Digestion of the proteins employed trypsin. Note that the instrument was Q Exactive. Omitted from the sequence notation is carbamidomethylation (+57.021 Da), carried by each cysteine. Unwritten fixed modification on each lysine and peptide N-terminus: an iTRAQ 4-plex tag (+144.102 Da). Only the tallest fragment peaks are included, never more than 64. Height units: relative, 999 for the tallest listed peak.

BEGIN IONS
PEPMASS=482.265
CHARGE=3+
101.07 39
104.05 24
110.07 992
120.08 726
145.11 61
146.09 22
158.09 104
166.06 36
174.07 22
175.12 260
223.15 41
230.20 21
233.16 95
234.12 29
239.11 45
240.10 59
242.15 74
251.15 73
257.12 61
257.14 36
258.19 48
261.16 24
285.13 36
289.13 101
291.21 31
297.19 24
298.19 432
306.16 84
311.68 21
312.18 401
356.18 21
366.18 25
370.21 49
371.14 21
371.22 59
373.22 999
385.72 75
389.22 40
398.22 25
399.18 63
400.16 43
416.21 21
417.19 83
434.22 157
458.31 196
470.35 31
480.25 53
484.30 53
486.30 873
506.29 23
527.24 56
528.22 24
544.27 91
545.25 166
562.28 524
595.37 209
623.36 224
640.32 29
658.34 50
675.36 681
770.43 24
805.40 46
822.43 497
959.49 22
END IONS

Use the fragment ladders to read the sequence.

Precursor record: m/z 482.265 | charge 3+ | neutral mass 1443.773 Da.

From the C-terminus, the y series, with water plus one proton (19.018) as its origin:
y1 175.12: +156.10 = R
y2 306.16: +131.04 = M
y3 434.22: +128.06 = Q
y4 562.28: +128.06 = Q
y5 675.36: +113.08 = L/I
y6 822.43: +147.07 = F
y7 959.49: +137.06 = H
What is left from the last y ion to MH+: 485.29 = an open gap

b series (read from the N-terminus; start 1.007, a proton):
b1 258.19: +257.18 = L/I with the terminal +144.10
b2 373.22: +115.03 = D
b3 486.30: +113.08 = L/I
b4 623.36: +137.06 = H
b5 770.43: +147.07 = F

Sequence matched: IDLHFLQQMR (theoretical mass 1443.778 Da). The masses do not tell L from I, so that choice is not read from the ladders.

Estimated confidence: 0.99
What each peak is:
ion	m/z
Imm-Q	101.07
Imm-M	104.05
Imm-H	110.07
Imm-F	120.08
whole tag	145.11
y1-NH3	158.09
y1	175.12
internal LH-CO	223.15
a1	230.20
internal FL-CO	233.16
internal LQ	242.15
internal LH	251.15
internal QQ	257.12
internal HF-CO	257.14
b1	258.19
internal FL	261.16
internal HF	285.13
y2-NH3	289.13
y2	306.16
b4 2+	312.18
internal DLH	366.18
internal LQQ	370.21
b2	373.22
b5 2+	385.72
internal FLQ	389.22
internal LHF	398.22
y3-H2O	416.21
y3-NH3	417.19
y3	434.22
a3	458.31
y7 2+	480.25
b3	486.30
b7 2+	506.29
y4-H2O	544.27
y4-NH3	545.25
y4	562.28
a4	595.37
b4	623.36
y5-NH3	658.34
y5	675.36
b5	770.43
y6-NH3	805.40
y6	822.43
y7	959.49